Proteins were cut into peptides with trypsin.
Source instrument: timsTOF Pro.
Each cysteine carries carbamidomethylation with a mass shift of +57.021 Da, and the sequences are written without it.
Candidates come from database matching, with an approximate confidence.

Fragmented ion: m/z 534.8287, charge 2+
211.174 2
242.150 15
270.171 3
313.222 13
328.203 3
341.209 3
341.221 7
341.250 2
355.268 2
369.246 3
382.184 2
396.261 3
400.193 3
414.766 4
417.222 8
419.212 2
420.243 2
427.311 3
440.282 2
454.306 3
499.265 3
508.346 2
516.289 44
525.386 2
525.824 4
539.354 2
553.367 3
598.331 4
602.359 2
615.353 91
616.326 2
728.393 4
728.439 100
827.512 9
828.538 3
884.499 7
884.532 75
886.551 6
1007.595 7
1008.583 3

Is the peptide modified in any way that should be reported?
No modifications to list.

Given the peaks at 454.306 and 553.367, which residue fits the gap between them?
That is a gap of 99.061, so it matches valine (V) (residue mass 99.068).

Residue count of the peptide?
10 residues long.

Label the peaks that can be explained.
242.150: b3; 313.222: a4; 341.221: b4; 400.193: y3-17; 417.222: y3; 454.306: b5; 499.265: y4-17; 516.289: y4; 525.824: precursor-18^2; 553.367: b6; 598.331: y5-17; 615.353: y5; 728.439: y6; 827.512: y7; 884.532: y8

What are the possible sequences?
AIGVLVVQNR, 0.99

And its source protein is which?
phosphoenolpyruvate--protein phosphotransferase (ptsP, A0A0H3C823), residues 130 to 139.